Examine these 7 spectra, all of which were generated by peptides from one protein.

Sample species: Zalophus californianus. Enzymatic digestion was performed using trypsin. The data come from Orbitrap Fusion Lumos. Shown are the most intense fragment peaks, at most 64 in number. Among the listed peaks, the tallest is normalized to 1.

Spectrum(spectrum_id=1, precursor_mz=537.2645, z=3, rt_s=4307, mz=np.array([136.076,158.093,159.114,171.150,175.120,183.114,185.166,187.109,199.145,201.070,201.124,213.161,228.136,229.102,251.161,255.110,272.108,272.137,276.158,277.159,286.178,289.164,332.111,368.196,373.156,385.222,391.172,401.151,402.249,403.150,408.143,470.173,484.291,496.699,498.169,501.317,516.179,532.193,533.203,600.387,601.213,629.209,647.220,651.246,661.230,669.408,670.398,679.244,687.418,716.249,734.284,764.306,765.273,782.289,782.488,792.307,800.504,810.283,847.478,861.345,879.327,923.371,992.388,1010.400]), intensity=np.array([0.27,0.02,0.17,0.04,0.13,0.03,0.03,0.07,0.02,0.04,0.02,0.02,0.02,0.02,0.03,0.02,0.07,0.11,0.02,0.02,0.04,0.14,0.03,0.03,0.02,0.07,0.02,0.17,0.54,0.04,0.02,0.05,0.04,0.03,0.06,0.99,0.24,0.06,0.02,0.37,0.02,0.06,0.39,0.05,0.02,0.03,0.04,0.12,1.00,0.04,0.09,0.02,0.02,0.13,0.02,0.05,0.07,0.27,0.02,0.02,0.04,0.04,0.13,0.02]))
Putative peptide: MPCAEDYLSVVLNR
Confidence: near certain, 99%
Annotation:
| m/z | ion |
|---|---|
| 175.120 | y1 |
| 289.164 | y2 |
| 402.249 | y3 |
| 501.317 | y4 |
| 251.161 | y4(2+) |
| 600.387 | y5 |
| 687.418 | y6 |
| 800.504 | y7 |
| 229.102 | b2 |
| 332.111 | b3 |
| 403.150 | b4 |
| 532.193 | b5 |
| 647.220 | b6 |
| 810.283 | b7 |
| 923.371 | b8 |
| 1010.400 | b9 |
| 158.093 | y1-17 |
| 272.137 | y2-17 |
| 385.222 | y3-17 |
| 484.291 | y4-17 |
| 669.408 | y6-18 |
| 670.398 | y6-17 |
| 782.488 | y7-18 |
| 629.209 | b6-18 |
| 992.388 | b9-18 |
| 782.289 | a7 |
| 159.114 | internal SV-28 |
| 171.150 | internal VV-28 |
| 183.114 | internal LS-18 |
| 185.166 | internal VL-28 |
| 187.109 | internal SV |
| 199.145 | internal VV |
| 201.070 | internal PC |
| 201.124 | internal LS |
| 213.161 | internal VL |
| 228.136 | internal LN |
| 272.108 | internal PCA |
| 286.178 | internal SVV |
| 401.151 | internal PCAE |
| 408.143 | internal EDY |
| 516.179 | internal PCAED |
| 679.244 | internal PCAEDY |
| 136.076 | imm(Y) |

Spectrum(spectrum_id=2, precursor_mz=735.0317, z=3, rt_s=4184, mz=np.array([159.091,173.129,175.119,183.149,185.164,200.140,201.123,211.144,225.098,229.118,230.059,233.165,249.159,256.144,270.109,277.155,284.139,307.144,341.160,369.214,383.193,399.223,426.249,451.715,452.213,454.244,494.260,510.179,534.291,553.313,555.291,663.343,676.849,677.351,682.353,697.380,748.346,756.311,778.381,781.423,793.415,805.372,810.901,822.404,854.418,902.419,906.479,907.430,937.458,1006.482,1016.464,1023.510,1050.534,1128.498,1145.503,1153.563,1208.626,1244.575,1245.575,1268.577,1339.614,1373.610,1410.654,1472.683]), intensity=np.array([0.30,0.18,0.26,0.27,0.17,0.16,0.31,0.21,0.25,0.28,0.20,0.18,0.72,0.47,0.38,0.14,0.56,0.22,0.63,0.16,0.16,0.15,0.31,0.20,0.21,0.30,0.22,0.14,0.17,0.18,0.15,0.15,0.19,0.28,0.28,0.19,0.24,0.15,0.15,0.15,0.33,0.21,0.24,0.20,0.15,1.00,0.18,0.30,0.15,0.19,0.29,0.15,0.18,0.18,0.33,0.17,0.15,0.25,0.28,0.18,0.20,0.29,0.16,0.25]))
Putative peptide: LPGDLSPLAADFVEDKEVC(cam)K
Confidence: very likely, 90%
Annotation:
| m/z | ion |
|---|---|
| 307.144 | y2 |
| 663.343 | y5 |
| 778.381 | y6 |
| 907.430 | y7 |
| 1006.482 | y8 |
| 1153.563 | y9 |
| 1268.577 | y10 |
| 1339.614 | y11 |
| 1410.654 | y12 |
| 810.901 | y14(2+) |
| 854.418 | y15(2+) |
| 211.144 | b2 |
| 383.193 | b4 |
| 1050.534 | b11 |
| 183.149 | a2 |

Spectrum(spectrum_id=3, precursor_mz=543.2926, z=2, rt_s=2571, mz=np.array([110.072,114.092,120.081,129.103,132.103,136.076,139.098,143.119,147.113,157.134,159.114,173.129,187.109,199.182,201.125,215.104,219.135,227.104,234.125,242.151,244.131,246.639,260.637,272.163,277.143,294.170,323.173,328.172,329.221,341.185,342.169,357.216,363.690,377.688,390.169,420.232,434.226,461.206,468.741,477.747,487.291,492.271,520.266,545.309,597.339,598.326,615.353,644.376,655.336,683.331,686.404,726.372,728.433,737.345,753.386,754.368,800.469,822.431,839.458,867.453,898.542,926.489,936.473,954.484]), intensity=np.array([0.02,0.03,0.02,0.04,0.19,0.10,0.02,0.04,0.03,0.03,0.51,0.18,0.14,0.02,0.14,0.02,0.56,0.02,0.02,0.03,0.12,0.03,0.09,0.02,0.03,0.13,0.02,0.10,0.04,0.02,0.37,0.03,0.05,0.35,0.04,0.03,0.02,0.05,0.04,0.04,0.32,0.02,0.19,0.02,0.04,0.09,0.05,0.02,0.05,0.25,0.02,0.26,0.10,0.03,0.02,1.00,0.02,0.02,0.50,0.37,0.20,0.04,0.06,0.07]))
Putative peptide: RHPEYAISL
Confidence: near certain, 99%
Annotation:
| m/z | ion |
|---|---|
| 132.103 | y1 |
| 219.135 | y2 |
| 294.170 | b2 |
| 520.266 | b4 |
| 260.637 | b4(2+) |
| 683.331 | b5 |
| 342.169 | b5(2+) |
| 754.368 | b6 |
| 377.688 | b6(2+) |
| 867.453 | b7 |
| 434.226 | b7(2+) |
| 954.484 | b8 |
| 477.747 | b8(2+) |
| 114.092 | y1-18 |
| 201.125 | y2-18 |
| 277.143 | b2-17 |
| 737.345 | b6-17 |
| 936.473 | b8-18 |
| 468.741 | b8-18(2+) |
| 492.271 | a4 |
| 655.336 | a5 |
| 726.372 | a6 |
| 839.458 | a7 |
| 926.489 | a8 |
| 227.104 | internal PE |
| 272.163 | internal AIS |
| 390.169 | internal PEY |
| 461.206 | internal PEYA |
| 110.072 | imm(H) |
| 136.076 | imm(Y) |

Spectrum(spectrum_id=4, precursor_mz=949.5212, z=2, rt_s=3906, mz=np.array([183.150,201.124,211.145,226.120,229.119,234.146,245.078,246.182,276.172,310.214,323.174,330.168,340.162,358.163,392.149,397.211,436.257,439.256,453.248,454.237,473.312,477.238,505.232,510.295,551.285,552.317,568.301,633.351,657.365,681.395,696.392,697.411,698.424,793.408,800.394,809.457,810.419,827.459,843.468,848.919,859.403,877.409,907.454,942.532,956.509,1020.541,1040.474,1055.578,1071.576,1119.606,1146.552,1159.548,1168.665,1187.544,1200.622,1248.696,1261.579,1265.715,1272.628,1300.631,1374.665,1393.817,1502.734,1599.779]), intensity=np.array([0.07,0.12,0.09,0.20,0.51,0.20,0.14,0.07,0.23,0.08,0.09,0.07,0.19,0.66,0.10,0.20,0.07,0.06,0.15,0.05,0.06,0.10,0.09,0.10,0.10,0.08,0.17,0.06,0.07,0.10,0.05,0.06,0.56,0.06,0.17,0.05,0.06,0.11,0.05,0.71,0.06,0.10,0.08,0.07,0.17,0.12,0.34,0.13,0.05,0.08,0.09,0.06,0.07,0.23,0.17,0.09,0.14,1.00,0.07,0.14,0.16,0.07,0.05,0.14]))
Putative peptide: LDEFKPLVEEPQNLVK
Confidence: near certain, 99%
Annotation:
| m/z | ion |
|---|---|
| 246.182 | y2 |
| 473.312 | y4 |
| 698.424 | y6 |
| 827.459 | y7 |
| 956.509 | y8 |
| 1055.578 | y9 |
| 1168.665 | y10 |
| 1265.715 | y11 |
| 1393.817 | y12 |
| 697.411 | y12(2+) |
| 229.119 | b2 |
| 358.163 | b3 |
| 505.232 | b4 |
| 843.468 | b7 |
| 942.532 | b8 |
| 1071.576 | b9 |
| 1200.622 | b10 |
| 681.395 | y6-17 |
| 809.457 | y7-18 |
| 1248.696 | y11-17 |
| 201.124 | a2 |
| 330.168 | a3 |
| 477.238 | a4 |
| 183.150 | internal PL-28 |
| 211.145 | internal PL |
| 226.120 | internal PQ |
| 245.078 | internal DE |
| 276.172 | internal FK |
| 310.214 | internal PLV |
| 340.162 | internal PQN |
| 392.149 | internal DEF |
| 439.256 | internal PLVE |
| 453.248 | internal PQNL |
| 552.317 | internal PQNLV |
| 568.301 | internal PLVEE |

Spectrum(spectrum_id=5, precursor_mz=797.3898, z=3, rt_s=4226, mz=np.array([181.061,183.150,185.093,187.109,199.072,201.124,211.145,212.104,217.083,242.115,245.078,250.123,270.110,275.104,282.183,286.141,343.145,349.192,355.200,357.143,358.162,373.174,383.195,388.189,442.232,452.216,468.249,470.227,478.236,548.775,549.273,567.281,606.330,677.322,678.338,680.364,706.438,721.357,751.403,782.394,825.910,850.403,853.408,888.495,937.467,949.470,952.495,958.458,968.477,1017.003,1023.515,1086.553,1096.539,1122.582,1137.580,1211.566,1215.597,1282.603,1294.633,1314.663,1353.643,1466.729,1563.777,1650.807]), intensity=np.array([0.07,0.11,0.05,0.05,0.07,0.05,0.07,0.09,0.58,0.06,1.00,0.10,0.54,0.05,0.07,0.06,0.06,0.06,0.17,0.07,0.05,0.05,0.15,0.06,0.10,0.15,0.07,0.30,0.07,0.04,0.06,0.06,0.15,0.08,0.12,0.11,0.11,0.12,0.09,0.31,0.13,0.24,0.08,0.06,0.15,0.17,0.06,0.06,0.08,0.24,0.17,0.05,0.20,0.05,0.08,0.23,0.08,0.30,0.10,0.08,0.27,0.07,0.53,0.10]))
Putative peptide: DELPGDLSPLAADFVEDKEVCK
Confidence: near certain, 99%
Annotation:
| m/z | ion |
|---|---|
| 250.123 | y2 |
| 349.192 | y3 |
| 478.236 | y4 |
| 606.330 | y5 |
| 721.357 | y6 |
| 850.403 | y7 |
| 949.470 | y8 |
| 1096.539 | y9 |
| 548.775 | y9(2+) |
| 1211.566 | y10 |
| 1282.603 | y11 |
| 1353.643 | y12 |
| 677.322 | y12(2+) |
| 1466.729 | y13 |
| 1563.777 | y14 |
| 782.394 | y14(2+) |
| 1650.807 | y15 |
| 825.910 | y15(2+) |
| 968.477 | y18(2+) |
| 1017.003 | y19(2+) |
| 678.338 | y19(3+) |
| 245.078 | b2 |
| 358.162 | b3 |
| 1294.633 | b13 |
| 217.083 | a2 |
| 183.150 | internal LP-28 |
| 185.093 | internal SP |
| 201.124 | internal LS |
| 211.145 | internal LP |
| 270.110 | internal PGD |
| 282.183 | internal PLA |
| 286.141 | internal GDL |
| 373.174 | internal EDK |
| 383.195 | internal LPGD |
| 468.249 | internal PLAAD |
| 470.227 | internal PGDLS |
| 567.281 | internal PGDLSP |

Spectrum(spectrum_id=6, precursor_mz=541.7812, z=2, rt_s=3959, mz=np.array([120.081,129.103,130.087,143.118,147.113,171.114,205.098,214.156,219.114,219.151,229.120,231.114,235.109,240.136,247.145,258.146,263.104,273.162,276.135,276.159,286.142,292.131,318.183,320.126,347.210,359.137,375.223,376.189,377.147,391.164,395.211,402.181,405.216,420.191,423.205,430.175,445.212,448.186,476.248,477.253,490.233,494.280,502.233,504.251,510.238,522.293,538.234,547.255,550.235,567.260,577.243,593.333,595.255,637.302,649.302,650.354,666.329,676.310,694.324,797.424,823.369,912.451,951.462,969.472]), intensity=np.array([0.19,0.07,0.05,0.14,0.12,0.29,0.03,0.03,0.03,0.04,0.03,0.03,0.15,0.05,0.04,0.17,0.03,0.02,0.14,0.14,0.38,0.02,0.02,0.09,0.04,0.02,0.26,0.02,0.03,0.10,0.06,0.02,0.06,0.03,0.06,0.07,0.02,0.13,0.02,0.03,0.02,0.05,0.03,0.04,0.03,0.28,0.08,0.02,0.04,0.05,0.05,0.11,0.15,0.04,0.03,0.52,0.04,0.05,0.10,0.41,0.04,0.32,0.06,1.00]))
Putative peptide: IGDFGAFVEK
Confidence: near certain, 99%
Annotation:
| m/z | ion |
|---|---|
| 147.113 | y1 |
| 276.159 | y2 |
| 375.223 | y3 |
| 522.293 | y4 |
| 593.333 | y5 |
| 650.354 | y6 |
| 797.424 | y7 |
| 912.451 | y8 |
| 969.472 | y9 |
| 171.114 | b2 |
| 286.142 | b3 |
| 490.233 | b5 |
| 129.103 | y1-18 |
| 130.087 | y1-17 |
| 951.462 | y9-18 |
| 143.118 | a2 |
| 258.146 | a3 |
| 205.098 | internal FG |
| 219.114 | internal AF |
| 219.151 | internal FV-28 |
| 229.120 | internal VE |
| 235.109 | internal DF-28 |
| 247.145 | internal FV |
| 263.104 | internal DF |
| 276.135 | internal FGA |
| 318.183 | internal AFV |
| 320.126 | internal GDF |
| 376.189 | internal FVE |
| 377.147 | internal GDFG |
| 391.164 | internal DFGA |
| 423.205 | internal FGAF |
| 120.081 | imm(F) |

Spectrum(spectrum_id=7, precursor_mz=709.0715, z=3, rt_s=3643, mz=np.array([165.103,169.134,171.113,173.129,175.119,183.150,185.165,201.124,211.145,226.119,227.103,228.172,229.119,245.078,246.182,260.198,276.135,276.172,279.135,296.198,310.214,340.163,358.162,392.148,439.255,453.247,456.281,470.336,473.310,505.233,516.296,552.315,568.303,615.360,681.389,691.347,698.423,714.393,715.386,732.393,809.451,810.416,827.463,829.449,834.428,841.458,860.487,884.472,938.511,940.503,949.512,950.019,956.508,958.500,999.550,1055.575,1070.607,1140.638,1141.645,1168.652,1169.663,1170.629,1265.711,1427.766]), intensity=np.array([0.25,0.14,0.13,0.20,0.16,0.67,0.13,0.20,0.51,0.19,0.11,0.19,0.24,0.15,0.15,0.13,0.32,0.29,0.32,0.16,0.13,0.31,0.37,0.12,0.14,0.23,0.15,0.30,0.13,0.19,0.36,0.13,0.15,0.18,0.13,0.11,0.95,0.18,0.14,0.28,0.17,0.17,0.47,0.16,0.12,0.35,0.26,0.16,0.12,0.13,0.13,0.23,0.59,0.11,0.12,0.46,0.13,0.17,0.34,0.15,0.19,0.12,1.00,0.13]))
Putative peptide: KVLDEFKPLVEEPQNLVK
Confidence: near certain, 99%
Annotation:
| m/z | ion |
|---|---|
| 246.182 | y2 |
| 473.310 | y4 |
| 698.423 | y6 |
| 827.463 | y7 |
| 956.508 | y8 |
| 1055.575 | y9 |
| 1168.652 | y10 |
| 1265.711 | y11 |
| 949.512 | y16(2+) |
| 228.172 | b2 |
| 456.281 | b4 |
| 732.393 | b6 |
| 860.487 | b7 |
| 1070.607 | b9 |
| 1427.766 | b12 |
| 714.393 | b12(2+) |
| 940.503 | b16(2+) |
| 681.389 | y6-17 |
| 809.451 | y7-18 |
| 938.511 | y8-18 |
| 884.472 | y15-17(2+) |
| 211.145 | b2-17 |
| 439.255 | b4-17 |
| 568.303 | b5-17 |
| 201.124 | internal LD-28 |
| 226.119 | internal PQ |
| 227.103 | internal EP |
| 229.119 | internal LD |
| 245.078 | internal DE |
| 276.172 | internal FK |
| 310.214 | internal PLV |
| 340.163 | internal PQN |
| 358.162 | internal LDE |
| 392.148 | internal DEF |
| 453.247 | internal PQNL |
| 505.233 | internal LDEF |
| 552.315 | internal PQNLV |
| 950.019 | y16(2+) iso1 |
| 1169.663 | y10 iso1 |

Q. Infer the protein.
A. Albumin (ALB, A0A6J2DJK1).

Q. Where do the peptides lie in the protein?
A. DELPGDLSPLAADFVEDKEVCK (320-341), LPGDLSPLAADFVEDKEVCK (322-341), RHPEYAISL (361-369), KVLDEFKPLVEEPQNLVK (396-413), LDEFKPLVEEPQNLVK (398-413), MPCAEDYLSVVLNR (470-483), IGDFGAFVEK (572-581).

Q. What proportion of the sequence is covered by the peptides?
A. The covered part amounts to 73 of 608 residues (12%).